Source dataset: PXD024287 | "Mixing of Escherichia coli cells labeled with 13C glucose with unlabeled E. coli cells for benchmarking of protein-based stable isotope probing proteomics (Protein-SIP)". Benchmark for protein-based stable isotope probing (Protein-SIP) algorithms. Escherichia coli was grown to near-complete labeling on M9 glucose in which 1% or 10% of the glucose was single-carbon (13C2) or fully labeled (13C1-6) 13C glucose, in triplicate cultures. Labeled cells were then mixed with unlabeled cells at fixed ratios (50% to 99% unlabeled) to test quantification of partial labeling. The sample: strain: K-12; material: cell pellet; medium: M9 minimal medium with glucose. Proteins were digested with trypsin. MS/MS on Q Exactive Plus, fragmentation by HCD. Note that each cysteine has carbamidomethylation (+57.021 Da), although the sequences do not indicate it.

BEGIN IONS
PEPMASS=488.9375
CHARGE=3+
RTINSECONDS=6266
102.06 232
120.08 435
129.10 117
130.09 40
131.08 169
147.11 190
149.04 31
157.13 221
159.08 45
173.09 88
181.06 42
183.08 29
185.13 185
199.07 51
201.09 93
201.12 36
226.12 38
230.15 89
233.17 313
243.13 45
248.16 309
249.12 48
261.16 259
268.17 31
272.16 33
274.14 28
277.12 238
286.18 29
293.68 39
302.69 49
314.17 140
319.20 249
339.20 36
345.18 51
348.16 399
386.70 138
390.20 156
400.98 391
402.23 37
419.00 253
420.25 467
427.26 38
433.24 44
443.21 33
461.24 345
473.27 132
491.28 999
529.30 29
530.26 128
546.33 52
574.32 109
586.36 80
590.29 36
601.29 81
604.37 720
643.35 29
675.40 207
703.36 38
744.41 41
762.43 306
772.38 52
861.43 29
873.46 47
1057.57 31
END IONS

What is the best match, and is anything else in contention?
IFEALESALATATK (confident, 99%)

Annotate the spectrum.
- imm(E), 102.06
- imm(F), 120.08
- y1-H2O, 129.10
- y1-NH3, 130.09
- SA-CO internal, 131.08
- y1, 147.11
- AL-CO internal, 157.13
- SA internal, 159.08
- AT internal, 173.09
- EA-H2O internal, 183.08
- AL internal, 185.13
- EA internal, 201.09
- y2-H2O, 230.15
- a2, 233.17
- LE internal, 243.13
- y2, 248.16
- FE-CO internal, 249.12
- b2, 261.16
- LAT-H2O internal, 268.17
- SAL internal, 272.16
- TAT internal, 274.14
- FE internal, 277.12
- LAT internal, 286.18
- y6-H2O²⁺, 293.68
- y6²⁺, 302.69
- EAL internal, 314.17
- y3, 319.20
- ATAT internal, 345.18
- FEA internal, 348.16
- b3, 390.20
- y4-H2O, 402.23
- y4, 420.25
- a4, 433.24
- EALE internal, 443.21
- b4, 461.24
- y5-H2O, 473.27
- y5, 491.28
- y11-H2O²⁺, 529.30
- a5, 546.33
- b5, 574.32
- y6-H2O, 586.36
- y6, 604.37
- y7, 675.40
- b6, 703.36
- y8, 762.43
- b7-H2O, 772.38
- b8, 861.43
- y9-H2O, 873.46

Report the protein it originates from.
Transcription termination/antitermination protein NusA (nusA, P0AFF8), residues 23 to 36.

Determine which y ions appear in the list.
y1, y2, y3, y4, y5, y6, y7 and y8.

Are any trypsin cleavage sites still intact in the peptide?
The peptide contains none.